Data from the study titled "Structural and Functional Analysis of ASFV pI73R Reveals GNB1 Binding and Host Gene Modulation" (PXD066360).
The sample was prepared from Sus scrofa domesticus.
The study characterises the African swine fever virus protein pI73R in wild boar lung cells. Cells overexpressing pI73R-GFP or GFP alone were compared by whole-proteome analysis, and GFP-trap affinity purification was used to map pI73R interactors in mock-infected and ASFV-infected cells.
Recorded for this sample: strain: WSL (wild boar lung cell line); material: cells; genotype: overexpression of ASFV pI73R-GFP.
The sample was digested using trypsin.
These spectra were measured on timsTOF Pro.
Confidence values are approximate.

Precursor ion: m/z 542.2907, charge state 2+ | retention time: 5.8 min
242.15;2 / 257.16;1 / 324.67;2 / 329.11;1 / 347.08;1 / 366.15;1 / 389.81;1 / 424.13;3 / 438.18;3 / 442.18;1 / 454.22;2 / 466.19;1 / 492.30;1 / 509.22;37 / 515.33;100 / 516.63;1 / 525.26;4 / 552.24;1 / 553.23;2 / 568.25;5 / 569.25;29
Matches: none found
Precursor neutral mass: 1082.567 Da